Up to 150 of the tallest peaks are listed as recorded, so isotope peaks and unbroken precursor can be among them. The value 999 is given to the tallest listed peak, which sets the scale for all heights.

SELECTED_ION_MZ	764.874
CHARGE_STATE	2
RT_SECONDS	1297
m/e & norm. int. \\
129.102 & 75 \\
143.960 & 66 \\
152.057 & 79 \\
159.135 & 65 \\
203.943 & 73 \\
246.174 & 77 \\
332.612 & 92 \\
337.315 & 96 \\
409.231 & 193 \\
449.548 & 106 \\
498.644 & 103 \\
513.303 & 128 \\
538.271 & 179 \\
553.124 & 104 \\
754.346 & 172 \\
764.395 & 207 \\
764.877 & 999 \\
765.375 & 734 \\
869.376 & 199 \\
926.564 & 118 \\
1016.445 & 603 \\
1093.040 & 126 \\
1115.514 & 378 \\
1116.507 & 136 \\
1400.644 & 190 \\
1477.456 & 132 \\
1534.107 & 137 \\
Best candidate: KGEVVFDTDEHPR
Certainty: almost certain
Not ruled out: -
Modifications: none
Explained intensity: 68%
Protein: Acetyl-CoA acetyltransferase (THSYN_06770, A0A2K8U520)
Location: 209-221
Taxon: Candidatus Thiodictyon
Neutral mass: 1527.733 Da
Interpreted peaks:
| m/z | ion |
|---|---|
| 409.231 | y(3) |
| 513.303 | b(5) |
| 538.271 | y(4) |
| 754.346 | y(6) |
| 764.877 | precursor++ |
| 765.375 | precursor++ 13C |
| 869.376 | y(7) |
| 1016.445 | y(8) |
| 1115.514 | y(9) |
| 1400.644 | y(12) |

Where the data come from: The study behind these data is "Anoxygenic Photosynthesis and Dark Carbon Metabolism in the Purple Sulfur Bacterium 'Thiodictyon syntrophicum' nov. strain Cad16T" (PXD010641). Organism(s): Candidatus Thiodictyon syntrophicum str. Cad16. Cell pellets lysed in sodium deoxycholate, sonicated, digested with iST kit; nanoLC C18 column, Q Exactive DDA, label-free quantification with MaxQuant. Peptides were produced with trypsin as the protease. The instrument was Q Exactive, and the fragmentation method was HCD.